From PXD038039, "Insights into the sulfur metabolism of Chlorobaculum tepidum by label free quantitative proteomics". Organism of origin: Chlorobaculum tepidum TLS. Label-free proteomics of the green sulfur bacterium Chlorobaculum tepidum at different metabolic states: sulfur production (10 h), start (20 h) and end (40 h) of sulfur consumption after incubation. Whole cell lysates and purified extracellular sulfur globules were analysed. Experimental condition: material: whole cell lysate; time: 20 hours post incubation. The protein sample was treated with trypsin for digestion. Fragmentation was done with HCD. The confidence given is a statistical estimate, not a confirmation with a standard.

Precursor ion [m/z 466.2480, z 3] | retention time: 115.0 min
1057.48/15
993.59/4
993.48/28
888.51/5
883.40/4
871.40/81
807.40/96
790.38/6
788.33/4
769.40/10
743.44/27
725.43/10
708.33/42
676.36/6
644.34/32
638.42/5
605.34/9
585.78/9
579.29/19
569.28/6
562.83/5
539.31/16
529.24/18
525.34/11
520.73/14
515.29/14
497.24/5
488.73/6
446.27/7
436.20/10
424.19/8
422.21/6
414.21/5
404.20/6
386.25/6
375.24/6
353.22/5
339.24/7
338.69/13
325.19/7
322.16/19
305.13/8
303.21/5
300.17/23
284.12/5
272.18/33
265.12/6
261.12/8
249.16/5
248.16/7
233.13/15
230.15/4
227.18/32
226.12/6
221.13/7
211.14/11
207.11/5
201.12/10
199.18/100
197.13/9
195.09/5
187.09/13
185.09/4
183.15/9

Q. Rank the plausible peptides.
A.
* LLLWYEEM[+15.9949]KR (almost certain)

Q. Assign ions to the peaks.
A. a2 199.18, b2 227.18, y2 303.21, y3-CH4SO 386.25, y6-CH4SO^2 404.20, y6^2 436.20, y7-CH4SO^2 497.24, y4-CH4SO 515.29, y7-NH3^2 520.73, y7^2 529.24, y4 579.29, y8^2 585.78, y5-CH4SO 644.34, y5 708.33, y6-CH4SO 807.40, y6 871.40, y7-CH4SO 993.48, y7 1057.48